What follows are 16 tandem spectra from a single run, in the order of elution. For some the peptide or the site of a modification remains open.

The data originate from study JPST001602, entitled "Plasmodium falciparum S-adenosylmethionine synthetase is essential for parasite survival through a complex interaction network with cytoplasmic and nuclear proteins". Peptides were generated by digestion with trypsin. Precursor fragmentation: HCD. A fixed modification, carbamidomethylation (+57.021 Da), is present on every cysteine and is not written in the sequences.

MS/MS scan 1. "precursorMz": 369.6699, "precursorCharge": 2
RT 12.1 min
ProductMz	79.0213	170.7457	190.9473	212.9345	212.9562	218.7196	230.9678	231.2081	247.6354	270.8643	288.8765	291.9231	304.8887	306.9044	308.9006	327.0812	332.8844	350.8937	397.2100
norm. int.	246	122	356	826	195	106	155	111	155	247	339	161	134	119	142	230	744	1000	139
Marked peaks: -
Assignment: no reliable match

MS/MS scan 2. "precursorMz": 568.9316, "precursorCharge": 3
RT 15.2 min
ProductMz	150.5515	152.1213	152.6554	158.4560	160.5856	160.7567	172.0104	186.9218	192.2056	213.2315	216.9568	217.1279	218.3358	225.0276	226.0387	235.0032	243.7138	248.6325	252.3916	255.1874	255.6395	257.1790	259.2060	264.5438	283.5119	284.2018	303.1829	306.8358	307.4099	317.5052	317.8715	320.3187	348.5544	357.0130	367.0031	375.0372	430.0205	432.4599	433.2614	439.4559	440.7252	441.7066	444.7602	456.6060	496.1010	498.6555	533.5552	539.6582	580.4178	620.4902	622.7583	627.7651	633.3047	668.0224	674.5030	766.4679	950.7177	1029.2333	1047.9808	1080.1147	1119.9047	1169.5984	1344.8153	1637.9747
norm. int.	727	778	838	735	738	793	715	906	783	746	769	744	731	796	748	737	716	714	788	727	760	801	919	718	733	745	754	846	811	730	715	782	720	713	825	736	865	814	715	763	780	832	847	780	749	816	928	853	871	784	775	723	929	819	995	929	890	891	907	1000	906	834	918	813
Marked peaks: -
Assignment: no reliable match

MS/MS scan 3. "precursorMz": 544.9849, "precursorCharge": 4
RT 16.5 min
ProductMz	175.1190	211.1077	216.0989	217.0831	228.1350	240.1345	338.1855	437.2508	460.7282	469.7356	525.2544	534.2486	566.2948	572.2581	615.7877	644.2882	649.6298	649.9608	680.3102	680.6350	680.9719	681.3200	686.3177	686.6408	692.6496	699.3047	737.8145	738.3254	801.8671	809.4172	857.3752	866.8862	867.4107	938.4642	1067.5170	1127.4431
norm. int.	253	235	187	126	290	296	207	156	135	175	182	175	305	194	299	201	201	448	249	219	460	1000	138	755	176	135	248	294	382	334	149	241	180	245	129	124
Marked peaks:
mz,ion
681.3200,y5+
738.3254,b7+
175.1190,y1+
534.2486,y4+
Assignment: GNNDTVHNNDKDDGFNMNR
Conf.: 0.60
Runners-up: something else (0.40)
Looks chimeric with: VQTNEKDEYEEKDEVYR [z=4] - b2+ 228.1350, y3+ 437.2508, y4+ 566.2948, y6+ 809.4172, y7+ 938.4642

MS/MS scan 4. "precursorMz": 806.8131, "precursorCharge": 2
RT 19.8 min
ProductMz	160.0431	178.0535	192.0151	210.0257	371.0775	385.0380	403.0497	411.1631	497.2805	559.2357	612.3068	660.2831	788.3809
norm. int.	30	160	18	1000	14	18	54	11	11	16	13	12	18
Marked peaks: -
Assignment: CNNNNYYYDNMK
Conf.: 0.40
Runners-up: something else (0.60)

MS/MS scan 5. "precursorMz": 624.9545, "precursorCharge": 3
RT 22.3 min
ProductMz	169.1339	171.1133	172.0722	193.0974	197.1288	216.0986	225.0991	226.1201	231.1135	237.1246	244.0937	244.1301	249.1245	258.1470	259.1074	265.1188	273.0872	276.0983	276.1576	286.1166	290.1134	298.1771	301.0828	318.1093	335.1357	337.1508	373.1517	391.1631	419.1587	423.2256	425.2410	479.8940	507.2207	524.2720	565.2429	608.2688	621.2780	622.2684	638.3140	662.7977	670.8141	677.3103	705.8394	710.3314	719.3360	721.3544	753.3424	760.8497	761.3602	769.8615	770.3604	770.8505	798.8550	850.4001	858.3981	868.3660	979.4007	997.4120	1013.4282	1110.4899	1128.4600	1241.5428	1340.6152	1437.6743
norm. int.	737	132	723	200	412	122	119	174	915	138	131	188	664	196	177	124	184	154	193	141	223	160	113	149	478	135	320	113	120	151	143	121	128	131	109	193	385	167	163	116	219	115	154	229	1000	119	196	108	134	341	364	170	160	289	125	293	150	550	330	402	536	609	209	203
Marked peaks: -
Assignment: no reliable match
Some peaks fit a peptide that may have been co-isolated: GNNIEITNMDK [z=2] - b2+ 172.0722, b3+ 286.1166, y4+ 507.2207, y5+ 608.2688, y6+ 721.3544, y7+ 850.4001

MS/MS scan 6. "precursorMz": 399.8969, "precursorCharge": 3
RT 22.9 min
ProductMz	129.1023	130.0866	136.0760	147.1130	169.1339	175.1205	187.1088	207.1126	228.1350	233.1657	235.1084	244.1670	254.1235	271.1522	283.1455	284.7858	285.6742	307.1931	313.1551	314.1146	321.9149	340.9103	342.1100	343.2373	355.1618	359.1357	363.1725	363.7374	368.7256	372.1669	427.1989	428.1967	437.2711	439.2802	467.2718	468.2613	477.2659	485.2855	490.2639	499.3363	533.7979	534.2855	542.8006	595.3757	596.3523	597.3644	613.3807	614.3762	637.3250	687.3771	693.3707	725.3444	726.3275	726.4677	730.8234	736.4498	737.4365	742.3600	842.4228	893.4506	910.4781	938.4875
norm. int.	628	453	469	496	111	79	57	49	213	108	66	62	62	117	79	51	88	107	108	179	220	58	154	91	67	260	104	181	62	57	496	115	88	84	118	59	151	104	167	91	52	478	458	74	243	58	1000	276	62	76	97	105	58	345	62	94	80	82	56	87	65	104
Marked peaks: -
Assignment: no confident match

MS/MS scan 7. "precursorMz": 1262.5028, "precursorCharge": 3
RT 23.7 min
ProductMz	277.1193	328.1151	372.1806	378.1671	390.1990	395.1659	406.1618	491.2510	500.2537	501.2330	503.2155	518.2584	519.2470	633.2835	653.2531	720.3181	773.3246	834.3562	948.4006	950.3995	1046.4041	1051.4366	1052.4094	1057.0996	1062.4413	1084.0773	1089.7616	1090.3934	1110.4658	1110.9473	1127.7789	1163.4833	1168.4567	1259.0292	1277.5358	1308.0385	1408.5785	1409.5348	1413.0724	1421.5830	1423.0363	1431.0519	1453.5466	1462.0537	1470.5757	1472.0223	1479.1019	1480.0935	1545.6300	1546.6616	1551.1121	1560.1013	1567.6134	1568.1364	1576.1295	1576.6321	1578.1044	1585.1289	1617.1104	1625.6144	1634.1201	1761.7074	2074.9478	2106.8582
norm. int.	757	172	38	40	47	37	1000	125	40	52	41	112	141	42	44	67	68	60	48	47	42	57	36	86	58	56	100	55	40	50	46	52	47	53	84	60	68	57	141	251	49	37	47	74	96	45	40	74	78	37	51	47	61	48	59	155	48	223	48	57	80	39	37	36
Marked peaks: -
Assignment: no peptide assigned

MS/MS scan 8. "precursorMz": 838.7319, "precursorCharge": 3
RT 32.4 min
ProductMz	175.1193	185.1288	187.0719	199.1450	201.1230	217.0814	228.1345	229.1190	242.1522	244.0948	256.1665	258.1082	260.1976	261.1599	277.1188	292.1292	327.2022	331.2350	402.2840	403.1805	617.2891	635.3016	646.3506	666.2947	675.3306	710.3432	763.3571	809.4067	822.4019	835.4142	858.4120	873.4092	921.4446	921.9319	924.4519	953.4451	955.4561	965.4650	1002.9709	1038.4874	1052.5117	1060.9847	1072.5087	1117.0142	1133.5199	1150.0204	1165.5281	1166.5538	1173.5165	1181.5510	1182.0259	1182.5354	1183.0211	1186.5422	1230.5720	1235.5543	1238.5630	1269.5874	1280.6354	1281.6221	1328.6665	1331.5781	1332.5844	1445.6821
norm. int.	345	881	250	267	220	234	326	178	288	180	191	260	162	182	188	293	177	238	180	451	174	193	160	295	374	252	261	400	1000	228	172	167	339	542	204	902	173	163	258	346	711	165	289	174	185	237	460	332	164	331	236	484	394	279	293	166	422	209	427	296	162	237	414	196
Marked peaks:
mz,ion
822.4019,y7+
953.4451,y8+
1052.5117,y9+
675.3306,y6+
1181.5510,y10+
1072.5087,b9+
1186.5422,b10+
199.1450,b2+
331.2350,y3+
1150.0204,y19-NH3++
327.2022,b3+
965.4650,y16++
260.1976,y2+
Assignment: VVQEETKEENFEVMFNDDALK
Conf.: 0.99
Runners-up: none close
Bond coverage: 12 of 20 | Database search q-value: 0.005 | Order not fixed by the main ion series: T6-E9, N16-D18, L20-K21
Looks chimeric with: ALASEYQILDENYGDEFINKNDYEDVKR [z=4] - y1+ 175.1193, b2+ 185.1288, b3+ 256.1665, y3+ 402.2840, b6+ 635.3016, y5+ 646.3506, y8+ 1038.4874, y10+ 1280.6354

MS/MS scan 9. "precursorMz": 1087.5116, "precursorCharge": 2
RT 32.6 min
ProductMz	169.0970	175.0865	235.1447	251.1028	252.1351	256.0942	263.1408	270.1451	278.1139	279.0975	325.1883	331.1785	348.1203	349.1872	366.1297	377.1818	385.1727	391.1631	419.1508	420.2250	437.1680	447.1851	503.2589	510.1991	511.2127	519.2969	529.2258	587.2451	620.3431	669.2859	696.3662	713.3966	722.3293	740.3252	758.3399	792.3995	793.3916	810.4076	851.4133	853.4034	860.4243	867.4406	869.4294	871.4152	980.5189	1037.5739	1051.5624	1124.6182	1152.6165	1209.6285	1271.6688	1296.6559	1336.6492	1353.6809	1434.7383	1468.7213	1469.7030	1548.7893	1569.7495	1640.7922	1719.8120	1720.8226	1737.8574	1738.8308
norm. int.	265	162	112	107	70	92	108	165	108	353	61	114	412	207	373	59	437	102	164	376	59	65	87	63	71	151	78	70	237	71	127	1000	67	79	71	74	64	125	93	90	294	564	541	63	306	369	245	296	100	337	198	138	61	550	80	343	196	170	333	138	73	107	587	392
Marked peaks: -
Assignment: no peptide assigned
Some peaks fit a peptide that may have been co-isolated: VYNSYNYFSPNIPLNQNK [z=2] - b2+ 263.1408, b3+ 377.1818, y4+ 503.2589, y6+ 713.3966, y9+ 1037.5739, y11+ 1271.6688, y12+ 1434.7383, y13+ 1548.7893

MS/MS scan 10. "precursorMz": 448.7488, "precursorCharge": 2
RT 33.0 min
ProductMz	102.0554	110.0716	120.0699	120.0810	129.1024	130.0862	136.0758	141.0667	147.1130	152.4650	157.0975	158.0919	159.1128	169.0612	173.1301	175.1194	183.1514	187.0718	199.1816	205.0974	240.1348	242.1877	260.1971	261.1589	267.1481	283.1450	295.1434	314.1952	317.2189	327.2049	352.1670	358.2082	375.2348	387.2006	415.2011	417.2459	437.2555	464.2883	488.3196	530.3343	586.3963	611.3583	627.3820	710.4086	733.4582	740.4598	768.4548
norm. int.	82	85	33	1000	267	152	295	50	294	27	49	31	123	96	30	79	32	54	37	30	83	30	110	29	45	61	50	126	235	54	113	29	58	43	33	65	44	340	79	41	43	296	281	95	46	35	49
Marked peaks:
mz,ion
120.0810,immonium F
464.2883,y4+
611.3583,y5+
147.1130,y1+
129.1024,y1-H2O+
317.2189,y3+
130.0862,y1-NH3+
352.1670,int(FFG)
260.1971,y2+
169.0612,b2-H2O+
102.0554,a1+
187.0718,b2+
295.1434,int(FF)
157.0975,int(GV)
267.1481,int(FF-CO)
415.2011,b4-H2O+
205.0974,int(FG)
242.1877,y2-H2O+
Assignment: EGVFFGLK
Conf.: 0.98
Runners-up: none close
Bond coverage: 6 of 7 | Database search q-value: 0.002 | Order not fixed by the main ion series: E1-G2

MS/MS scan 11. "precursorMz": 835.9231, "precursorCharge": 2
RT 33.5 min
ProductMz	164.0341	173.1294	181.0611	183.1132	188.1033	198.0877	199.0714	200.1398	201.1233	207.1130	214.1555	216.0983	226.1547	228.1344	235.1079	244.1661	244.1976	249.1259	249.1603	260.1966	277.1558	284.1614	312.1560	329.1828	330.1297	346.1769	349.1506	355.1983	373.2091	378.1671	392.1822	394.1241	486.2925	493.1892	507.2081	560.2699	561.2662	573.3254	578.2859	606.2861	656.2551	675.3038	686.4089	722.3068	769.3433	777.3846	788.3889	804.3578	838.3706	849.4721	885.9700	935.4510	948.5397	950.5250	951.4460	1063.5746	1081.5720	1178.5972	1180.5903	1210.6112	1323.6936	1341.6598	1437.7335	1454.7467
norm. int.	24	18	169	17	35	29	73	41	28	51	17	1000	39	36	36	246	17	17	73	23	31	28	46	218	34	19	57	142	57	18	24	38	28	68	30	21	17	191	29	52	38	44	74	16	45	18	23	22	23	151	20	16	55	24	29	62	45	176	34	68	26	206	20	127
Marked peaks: -
Assignment: unknown

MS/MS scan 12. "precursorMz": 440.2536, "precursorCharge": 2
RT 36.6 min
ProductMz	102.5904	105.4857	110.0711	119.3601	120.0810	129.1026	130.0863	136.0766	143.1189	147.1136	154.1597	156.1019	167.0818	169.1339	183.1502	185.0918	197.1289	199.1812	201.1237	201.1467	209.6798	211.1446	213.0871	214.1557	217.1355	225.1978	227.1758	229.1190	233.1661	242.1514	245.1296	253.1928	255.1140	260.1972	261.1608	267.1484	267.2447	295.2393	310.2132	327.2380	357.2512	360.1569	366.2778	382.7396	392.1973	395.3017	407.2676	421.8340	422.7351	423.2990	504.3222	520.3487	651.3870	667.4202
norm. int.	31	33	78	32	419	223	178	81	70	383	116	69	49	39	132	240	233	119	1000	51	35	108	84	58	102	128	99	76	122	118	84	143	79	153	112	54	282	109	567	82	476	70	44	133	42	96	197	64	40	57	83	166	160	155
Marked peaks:
mz,ion
120.0810,immonium F
147.1136,y1+
185.0918,a2+
129.1026,y1-H2O+
407.2676,y3+
130.0863,y1-NH3+
520.3487,y4+
667.4202,y5+
260.1972,y2+
382.7396,y6++
213.0871,b2+
360.1569,b3+
Assignment: DPFIFLK
Conf.: 0.95
Runners-up: none close
Bond coverage: 6 of 6 | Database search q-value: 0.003 | Order not fixed by the main ion series: none

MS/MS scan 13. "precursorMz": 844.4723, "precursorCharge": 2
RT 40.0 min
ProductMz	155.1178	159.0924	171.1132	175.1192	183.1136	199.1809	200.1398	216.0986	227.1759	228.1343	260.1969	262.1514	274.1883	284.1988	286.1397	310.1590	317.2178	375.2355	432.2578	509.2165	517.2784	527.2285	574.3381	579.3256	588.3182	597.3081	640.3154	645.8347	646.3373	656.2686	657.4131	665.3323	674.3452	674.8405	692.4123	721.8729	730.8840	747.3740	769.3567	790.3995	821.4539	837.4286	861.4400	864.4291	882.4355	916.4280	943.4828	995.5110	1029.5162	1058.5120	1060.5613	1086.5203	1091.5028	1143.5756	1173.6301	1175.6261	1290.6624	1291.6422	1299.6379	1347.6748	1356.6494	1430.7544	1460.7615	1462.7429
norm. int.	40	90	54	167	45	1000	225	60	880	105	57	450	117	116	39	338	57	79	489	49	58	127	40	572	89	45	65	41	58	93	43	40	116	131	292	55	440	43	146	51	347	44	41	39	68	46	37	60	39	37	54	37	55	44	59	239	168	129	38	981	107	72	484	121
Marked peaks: -
Assignment: unknown

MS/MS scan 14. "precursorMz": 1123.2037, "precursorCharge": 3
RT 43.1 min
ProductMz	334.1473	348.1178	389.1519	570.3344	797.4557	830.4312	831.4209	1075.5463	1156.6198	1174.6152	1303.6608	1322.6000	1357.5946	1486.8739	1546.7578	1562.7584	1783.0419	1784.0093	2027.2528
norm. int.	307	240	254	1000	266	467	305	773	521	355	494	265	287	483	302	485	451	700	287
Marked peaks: -
Assignment: none found

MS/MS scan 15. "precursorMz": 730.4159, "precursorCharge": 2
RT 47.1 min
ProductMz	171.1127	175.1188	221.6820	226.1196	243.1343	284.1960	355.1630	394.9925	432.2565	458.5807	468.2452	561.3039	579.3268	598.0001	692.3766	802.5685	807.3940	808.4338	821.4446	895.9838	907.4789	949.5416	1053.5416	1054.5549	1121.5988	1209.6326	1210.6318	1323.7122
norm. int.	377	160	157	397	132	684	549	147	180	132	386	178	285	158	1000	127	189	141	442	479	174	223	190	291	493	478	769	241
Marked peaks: -
Assignment: no reliable match
Some peaks fit a peptide that may have been co-isolated: GLIIPQELLGVFVDPYKER [z=3] - b2+ 171.1127, y1+ 175.1188, b3+ 284.1960, y3+ 432.2565, y5+ 692.3766, y6+ 807.3940, y8+ 1053.5416, y10+ 1209.6326

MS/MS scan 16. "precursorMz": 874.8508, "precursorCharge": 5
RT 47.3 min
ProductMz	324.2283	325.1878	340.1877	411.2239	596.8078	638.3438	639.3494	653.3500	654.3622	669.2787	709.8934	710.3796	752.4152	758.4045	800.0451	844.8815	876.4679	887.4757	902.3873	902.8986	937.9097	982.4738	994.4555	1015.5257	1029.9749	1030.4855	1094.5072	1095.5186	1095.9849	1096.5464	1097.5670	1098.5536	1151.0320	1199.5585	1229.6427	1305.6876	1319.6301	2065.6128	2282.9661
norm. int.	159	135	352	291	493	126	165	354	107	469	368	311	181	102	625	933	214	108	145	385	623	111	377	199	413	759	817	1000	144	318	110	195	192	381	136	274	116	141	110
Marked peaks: -
Assignment: no peptide assigned